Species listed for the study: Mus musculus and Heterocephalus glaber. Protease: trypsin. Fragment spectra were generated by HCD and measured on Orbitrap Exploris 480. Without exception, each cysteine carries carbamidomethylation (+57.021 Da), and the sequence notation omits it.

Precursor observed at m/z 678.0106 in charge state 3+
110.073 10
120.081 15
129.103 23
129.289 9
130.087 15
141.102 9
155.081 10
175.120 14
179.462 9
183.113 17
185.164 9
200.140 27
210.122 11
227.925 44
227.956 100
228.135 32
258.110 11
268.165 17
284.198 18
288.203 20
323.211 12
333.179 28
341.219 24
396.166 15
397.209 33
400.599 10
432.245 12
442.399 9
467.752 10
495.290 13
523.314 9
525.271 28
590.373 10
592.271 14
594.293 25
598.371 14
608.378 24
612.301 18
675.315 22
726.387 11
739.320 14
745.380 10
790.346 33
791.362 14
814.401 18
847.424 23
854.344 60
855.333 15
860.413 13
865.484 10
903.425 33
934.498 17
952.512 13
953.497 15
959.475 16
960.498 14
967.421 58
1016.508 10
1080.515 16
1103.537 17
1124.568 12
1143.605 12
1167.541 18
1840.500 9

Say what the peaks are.
333.179,y3 +GEK
432.245,y4 +V
592.271,y5 +C
739.320,y6 +M[Oxidation]
854.344,y7 +D
967.421,y8 +L
1080.515,y9 +L
1167.541,y10 +S
228.135,b2 +QV
341.219,b3 +I
495.290,b5 +PG
608.378,b6 +L
865.484,b8 +EQ
952.512,b9 +S
129.103,y1-H2O
130.087,y1-NH3
675.315,y6-CH4SO
790.346,y7-CH4SO
903.425,y8-CH4SO
1103.537,y10-CH4SO
210.122,b2-H2O
323.211,b3-H2O
590.373,b6-H2O
934.498,b9-H2O
200.140,a2
1016.508,prec++
268.165,int(IPG)
397.209,int(PGLE)
525.271,int(PGLEQ)
612.301,int(PGLEQS)

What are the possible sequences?
1. QVIPGLEQSLLDM[Oxidation]CVGEK (high, 99%)

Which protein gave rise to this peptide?
Peptidyl-prolyl cis-trans isomerase FKBP11 (Fkbp11, Q9D1M7, Mus musculus), residues 91 to 108 (not unique: other genes encoding it, 2).